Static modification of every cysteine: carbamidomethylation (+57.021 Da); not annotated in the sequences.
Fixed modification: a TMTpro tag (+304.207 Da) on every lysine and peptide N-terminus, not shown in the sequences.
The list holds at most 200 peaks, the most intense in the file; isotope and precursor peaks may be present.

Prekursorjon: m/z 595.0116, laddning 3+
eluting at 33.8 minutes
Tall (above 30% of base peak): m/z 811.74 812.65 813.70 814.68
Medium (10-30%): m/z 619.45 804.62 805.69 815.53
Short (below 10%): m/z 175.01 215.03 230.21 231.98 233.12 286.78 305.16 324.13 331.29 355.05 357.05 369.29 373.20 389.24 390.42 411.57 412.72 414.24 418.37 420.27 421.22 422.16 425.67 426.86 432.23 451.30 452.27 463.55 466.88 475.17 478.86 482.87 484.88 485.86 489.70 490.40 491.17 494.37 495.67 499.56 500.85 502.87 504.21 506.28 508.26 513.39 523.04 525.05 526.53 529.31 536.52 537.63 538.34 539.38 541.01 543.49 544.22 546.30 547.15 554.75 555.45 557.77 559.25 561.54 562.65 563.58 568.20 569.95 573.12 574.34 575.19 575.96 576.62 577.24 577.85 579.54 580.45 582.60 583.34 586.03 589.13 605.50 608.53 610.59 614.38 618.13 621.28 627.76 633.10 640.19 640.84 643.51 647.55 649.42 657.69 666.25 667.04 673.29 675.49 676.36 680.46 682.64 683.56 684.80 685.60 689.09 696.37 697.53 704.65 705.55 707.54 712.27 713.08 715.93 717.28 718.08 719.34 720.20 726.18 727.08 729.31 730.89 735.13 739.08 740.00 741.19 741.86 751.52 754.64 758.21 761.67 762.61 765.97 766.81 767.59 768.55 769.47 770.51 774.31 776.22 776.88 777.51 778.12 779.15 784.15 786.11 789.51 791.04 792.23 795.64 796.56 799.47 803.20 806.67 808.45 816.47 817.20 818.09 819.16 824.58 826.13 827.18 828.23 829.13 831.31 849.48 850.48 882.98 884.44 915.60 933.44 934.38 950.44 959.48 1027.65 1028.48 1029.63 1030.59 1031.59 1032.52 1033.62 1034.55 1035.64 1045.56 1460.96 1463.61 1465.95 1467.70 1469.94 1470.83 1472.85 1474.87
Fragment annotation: 546.30: y5, 675.49: y6 +E, 683.56: y9^2 +KEE, 490.40: b3^2 +LKE, 619.45: b5^2 +EE, 727.08: b7^2 +NT, 776.22: b8^2 +V, 718.08: b7-18^2, 767.59: b8-18^2, 804.62: y7 or b9^2, 589.13: precursor-18^3, 547.15: y5 13C
ID: LKEEENTVGR (strong)
Modifications: only the fixed ones | Monoisotopic mass: 1782.0133 Da | Precursor error: -0.2 ppm | Explained intensity: 13% | Backbone bonds with an ion: 6 of 9 | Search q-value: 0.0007 | Protein: Fructosamine-3-kinase (FN3K, Q9H479) | Residues: 121-130 | Organism: Homo sapiens | Order not shown by the fragments: K2-E3, N6-T7, G9-R10

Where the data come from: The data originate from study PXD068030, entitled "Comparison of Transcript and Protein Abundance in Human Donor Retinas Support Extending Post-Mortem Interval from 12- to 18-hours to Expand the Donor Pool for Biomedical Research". The sample derives from Homo sapiens. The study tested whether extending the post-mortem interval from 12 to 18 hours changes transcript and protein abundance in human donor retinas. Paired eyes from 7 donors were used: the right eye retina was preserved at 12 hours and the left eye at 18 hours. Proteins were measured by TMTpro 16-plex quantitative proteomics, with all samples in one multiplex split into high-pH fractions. Sample conditions: material: retina (macular punch inferior to fovea); mixed in multiplex: post-mortem interval 12 h and 18 h, 7 donors; fraction: high pH fraction 25% acetonitrile. Cleaved with trypsin. Acquired on Orbitrap Eclipse with CID. Low-resolution MS/MS; allow 0.5 m/z on fragment masses.